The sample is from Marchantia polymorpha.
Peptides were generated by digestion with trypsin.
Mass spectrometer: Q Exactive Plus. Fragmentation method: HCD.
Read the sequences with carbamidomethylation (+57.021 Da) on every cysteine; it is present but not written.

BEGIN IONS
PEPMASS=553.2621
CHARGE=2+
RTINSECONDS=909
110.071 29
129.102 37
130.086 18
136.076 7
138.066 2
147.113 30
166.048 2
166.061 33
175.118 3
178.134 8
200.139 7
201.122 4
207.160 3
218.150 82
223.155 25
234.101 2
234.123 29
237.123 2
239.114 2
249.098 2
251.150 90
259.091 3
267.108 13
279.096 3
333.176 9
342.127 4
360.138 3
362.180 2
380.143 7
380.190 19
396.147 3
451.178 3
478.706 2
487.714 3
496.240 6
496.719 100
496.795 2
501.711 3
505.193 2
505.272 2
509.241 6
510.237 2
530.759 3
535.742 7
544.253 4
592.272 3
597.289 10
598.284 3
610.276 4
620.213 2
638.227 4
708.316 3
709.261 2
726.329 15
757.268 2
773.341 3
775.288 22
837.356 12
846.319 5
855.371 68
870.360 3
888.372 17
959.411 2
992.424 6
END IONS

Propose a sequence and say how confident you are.
1. LHEETYDAK (prob. 99%)

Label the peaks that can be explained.
y8++ (496.719), b2 (251.150), y2 (218.150), y7 (855.371), y1-H2O (129.102), y1 (147.113), imm H (110.071), a2 (223.155), b3 (380.190), y1-NH3 (130.086), b7 (888.372), y6 (726.329), int HE (267.108), y7-H2O (837.356), y5 (597.289), y3 (333.176), y2-H2O (200.139), imm Y (136.076), int TYD (380.143), y4 (496.240), y8 (992.424), precursor-H2O++ (544.253), int EET-H2O (342.127), b5 (610.276), y2-NH3 (201.122), y8-H2O++ (487.714), int EE (259.091), b6 (773.341), y6-H2O (708.316), int TYDA (451.178), int EET (360.138), b5-H2O (592.272), int YD (279.096), b7-H2O (870.360), int HE-CO (239.114), b3-H2O (362.180), int HE-H2O (249.098), b8 (959.411)

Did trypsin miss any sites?
The peptide contains none.

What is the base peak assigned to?
m/z 496.719 is y8++: the last 8 residues (HEETYDAK), charge 2+.